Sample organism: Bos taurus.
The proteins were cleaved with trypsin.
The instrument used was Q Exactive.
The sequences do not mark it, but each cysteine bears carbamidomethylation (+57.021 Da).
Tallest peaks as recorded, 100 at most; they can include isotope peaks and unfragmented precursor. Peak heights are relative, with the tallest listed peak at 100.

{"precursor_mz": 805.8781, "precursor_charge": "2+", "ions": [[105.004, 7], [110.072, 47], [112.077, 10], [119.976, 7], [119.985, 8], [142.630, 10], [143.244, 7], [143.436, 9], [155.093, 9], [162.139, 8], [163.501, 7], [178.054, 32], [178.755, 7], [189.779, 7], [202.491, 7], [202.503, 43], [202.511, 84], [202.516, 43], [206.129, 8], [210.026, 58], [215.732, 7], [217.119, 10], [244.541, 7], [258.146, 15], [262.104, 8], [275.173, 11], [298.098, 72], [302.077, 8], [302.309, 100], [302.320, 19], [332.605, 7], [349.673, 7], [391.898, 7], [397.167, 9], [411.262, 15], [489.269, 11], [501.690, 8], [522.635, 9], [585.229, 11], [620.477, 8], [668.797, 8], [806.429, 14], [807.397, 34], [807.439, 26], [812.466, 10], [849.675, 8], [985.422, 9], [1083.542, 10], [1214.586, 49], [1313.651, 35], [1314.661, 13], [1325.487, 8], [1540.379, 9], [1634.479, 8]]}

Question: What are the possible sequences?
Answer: HCVMGVTEAHVDQK (confidence 0.99)

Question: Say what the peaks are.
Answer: imm H at 110.072 | y2-NH3 at 258.146 | y2 at 275.173 | b2 at 298.098 | b3 at 397.167 | y4 at 489.269 | b5 at 585.229 | b12(2+) at 668.797 | b9 at 985.422 | y10 at 1083.542 | y11 at 1214.586 | y12 at 1313.651 | y12 isotope at 1314.661

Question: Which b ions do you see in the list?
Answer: b2, b3, b5, b9 and b12.

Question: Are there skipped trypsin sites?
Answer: Zero.